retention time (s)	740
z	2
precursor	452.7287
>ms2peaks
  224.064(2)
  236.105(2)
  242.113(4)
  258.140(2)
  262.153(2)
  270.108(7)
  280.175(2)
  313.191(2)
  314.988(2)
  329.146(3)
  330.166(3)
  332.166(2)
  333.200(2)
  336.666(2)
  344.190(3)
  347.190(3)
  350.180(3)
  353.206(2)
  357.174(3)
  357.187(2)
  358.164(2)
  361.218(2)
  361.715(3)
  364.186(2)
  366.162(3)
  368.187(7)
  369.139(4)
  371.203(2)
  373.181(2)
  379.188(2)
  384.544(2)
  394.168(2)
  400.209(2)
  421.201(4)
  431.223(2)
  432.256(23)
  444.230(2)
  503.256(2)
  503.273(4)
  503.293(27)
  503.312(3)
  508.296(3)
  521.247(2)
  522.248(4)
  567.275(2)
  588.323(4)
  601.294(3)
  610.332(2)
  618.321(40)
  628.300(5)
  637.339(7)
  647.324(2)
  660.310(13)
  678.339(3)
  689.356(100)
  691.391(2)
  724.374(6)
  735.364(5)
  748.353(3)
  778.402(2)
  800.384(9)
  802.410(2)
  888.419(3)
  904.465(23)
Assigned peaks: 262.15 [y(2)+], 270.11 [b(3)-NH3+], 329.15 [internal ADAA], 336.67 [y(7)-NH3++], 344.19 [y(3)-NH3+], 357.17 [internal DAAV], 361.22 [y(3)+], 400.21 [y(8)-H2O++], 432.26 [y(4)+], 503.29 [y(5)+], 601.29 [y(6)-NH3+], 618.32 [y(6)+], 689.36 [y(7)+], 800.38 [y(8)-NH3+]
Interpretation: SQADAAVSR
P(correct): 99%
Lower-ranked matches: nothing close
Calculated monoisotopic mass: 903.4410 Da; Matched intensity: 56%; Cleavages seen: 6 of 8; Specificity: one end was not made by the enzyme; Order not shown by the fragments: S1-Q2, S8-R9

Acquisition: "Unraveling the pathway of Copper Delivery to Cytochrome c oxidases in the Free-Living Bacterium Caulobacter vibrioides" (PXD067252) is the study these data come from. Sample from Caulobacter vibrioides NA1000. Recorded for this sample: strain: NA1000; material: whole cells. Digestion was done with trypsin. For these measurements the instrument was timsTOF Pro.